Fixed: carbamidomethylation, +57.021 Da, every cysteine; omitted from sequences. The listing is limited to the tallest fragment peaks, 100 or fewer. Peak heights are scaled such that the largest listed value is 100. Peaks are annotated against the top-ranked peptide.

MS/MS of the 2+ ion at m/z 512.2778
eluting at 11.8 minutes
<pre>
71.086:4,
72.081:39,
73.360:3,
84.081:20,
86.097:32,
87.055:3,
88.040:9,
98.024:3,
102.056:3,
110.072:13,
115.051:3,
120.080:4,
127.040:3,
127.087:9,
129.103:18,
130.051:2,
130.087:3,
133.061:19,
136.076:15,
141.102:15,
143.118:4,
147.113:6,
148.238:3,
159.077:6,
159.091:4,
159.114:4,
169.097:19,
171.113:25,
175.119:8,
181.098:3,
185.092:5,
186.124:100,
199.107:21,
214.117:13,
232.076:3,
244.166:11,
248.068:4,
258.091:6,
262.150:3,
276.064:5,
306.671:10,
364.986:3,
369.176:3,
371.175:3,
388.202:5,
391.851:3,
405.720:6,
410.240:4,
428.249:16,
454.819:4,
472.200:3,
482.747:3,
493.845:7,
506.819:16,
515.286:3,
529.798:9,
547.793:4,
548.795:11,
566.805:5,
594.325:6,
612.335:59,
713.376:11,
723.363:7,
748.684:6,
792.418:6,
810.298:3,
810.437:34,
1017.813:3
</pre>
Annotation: {"147.11": "y1+ +K", "244.17": "y2+ +P", "428.25": "y4+ +PS", "515.29": "y5+ +S", "612.34": "y6+ +P", "306.67": "y6++", "713.38": "y7+ +T", "810.44": "y8+ +P", "405.72": "y8++", "214.12": "b2+ +NV", "129.10": "y1-H2O+", "130.09": "y1-NH3+", "410.24": "y4-H2O+", "594.33": "y6-H2O+", "792.42": "y8-H2O+", "87.06": "a1+", "186.12": "a2+", "171.11": "internal PT-CO", "181.10": "internal PT-H2O", "185.09": "internal PS", "199.11": "internal PT", "369.18": "internal PSPS", "72.08": "imm V", "84.08": "imm K-NH3"}
ID: NVPTPSPSPK - very strong, 99%
Molecular formula: C45H74N12O15
Theoretical neutral mass: 1022.5397 Da
Share of listed intensity explained: 59%
Source protein: Fatty acid elongase 2 (ELO2, P25358)
Protein positions: 331-340
Neutral mass: 1022.541 Da

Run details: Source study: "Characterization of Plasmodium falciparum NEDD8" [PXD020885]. In terms of species, the sample is from Saccharomyces cerevisiae. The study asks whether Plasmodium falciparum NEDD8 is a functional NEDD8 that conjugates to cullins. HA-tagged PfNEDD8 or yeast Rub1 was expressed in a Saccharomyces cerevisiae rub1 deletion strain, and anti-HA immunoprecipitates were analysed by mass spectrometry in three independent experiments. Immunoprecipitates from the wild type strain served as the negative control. The sample: strain: BY4741; material: anti-HA immunoprecipitate of cell lysate; genotype: wild type; treatment: anti-HA immunoprecipitation; medium: YPD; extract: in-gel tryptic digest. Digestion enzyme: trypsin. The peptide ions were fragmented by HCD; the mass spectrometer was Q Exactive HF.